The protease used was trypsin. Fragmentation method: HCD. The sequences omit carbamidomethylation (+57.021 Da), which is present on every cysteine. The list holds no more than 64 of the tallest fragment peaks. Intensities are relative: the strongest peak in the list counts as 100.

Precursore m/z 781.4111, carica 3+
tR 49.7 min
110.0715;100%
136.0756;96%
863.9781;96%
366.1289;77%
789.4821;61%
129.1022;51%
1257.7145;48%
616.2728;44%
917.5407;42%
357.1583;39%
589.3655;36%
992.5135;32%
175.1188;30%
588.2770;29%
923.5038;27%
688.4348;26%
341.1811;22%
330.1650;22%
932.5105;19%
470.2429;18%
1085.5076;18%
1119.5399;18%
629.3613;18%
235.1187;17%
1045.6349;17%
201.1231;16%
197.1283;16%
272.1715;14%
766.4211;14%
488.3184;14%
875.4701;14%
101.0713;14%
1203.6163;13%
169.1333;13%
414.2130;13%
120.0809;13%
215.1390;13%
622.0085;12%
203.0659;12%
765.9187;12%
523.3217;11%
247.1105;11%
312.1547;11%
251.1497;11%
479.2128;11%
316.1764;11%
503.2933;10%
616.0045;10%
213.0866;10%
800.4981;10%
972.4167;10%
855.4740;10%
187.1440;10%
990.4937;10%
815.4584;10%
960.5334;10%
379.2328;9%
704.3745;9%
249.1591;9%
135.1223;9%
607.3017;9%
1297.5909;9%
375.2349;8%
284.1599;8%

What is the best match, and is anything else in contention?
SDYIHPVCLPDKQTVTSLLR
Confidence: very strong, 99%

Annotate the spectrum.
imm. Q (101.07), imm. H (110.07), imm. Y (136.08), int(PV-CO) (169.13), y1 (175.12), int(PV) (197.13), int(TV) (201.12), b2 (203.07), int(PD) (213.09), int(HP) (235.12), int(IH) (251.15), int(PDK) (341.18), int(PVC) (357.16), b3 (366.13), int(YIH) (414.21), int(PVCL) (470.24), b4 (479.21), y4 (488.32), y9++ (523.32), a5 (588.28), y5 (589.37), b5 (616.27), y11++ (629.36), y6 (688.43), y13++ (765.92), y13++ 13C (766.42), y7 (789.48), y14++ (815.46), y15++ (863.98), y8 (917.54), y16-H2O++ (923.50), y16++ (932.51), b8 (972.42), y9 (1045.63), b9 (1085.51), y11 (1257.71), b11 (1297.59)

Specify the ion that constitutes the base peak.
The ion imm. H gives the peak at m/z 110.0715; it corresponds to the immonium ion of histidine.

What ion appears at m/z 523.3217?
The peak at m/z 523.3217 is assigned to y9++, which represents the last 9 residues (KQTVTSLLR), charge 2+.

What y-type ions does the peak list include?
y1, y4, y5, y6, y7, y8, y9, y11, y13, y14, y15 and y16.